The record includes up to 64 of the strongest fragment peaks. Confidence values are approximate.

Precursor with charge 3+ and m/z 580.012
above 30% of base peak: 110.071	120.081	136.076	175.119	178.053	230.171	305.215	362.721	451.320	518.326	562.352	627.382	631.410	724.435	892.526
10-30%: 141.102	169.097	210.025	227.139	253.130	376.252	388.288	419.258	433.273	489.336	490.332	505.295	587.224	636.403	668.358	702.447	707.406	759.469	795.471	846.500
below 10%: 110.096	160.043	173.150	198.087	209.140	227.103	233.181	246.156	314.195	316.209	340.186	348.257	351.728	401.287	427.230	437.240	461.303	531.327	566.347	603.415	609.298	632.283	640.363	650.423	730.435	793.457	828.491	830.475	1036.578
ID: [+304.2071]-GGVIAGSPAPPELIR (confident, 99%)
Intensity explained: 41%
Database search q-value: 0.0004
Neutral mass: 1737.014 Da
Ions assigned:
175.119,y1
305.215,intact tag
314.195,y5++
340.186,PEL internal
362.721,y6++
401.287,y3
419.258,b2
437.240,PPEL internal
490.332,a3
518.326,b3
603.415,a4
627.382,y5
631.410,b4
702.447,b5
707.406,y6-NH3
724.435,y6
759.469,b6
795.471,y7
828.491,b7-H2O
846.500,b7
892.526,y8
1036.578,y10

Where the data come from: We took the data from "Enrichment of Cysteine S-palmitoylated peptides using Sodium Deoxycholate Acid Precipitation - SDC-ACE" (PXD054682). The study covers Acyrthosiphon pisum and Mus musculus. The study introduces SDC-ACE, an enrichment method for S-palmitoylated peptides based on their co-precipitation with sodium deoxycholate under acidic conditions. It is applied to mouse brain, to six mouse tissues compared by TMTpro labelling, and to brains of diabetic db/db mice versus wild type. Sample details: material: tissue membrane protein fraction (pooled TMT mix of six tissues); tmt channels: kidney, heart, brain, liver, brown adipose tissue, white adipose tissue (2 replicates each), tissue mixture; extract: SDC-ACE enriched de-palmitoylated peptides; method: TMTpro labelling, high pH RP fractionation, Orbitrap Exploris 480, HCD; fraction: high pH fraction 04. Proteins were cut into peptides with trypsin. The data were collected using HCD fragmentation.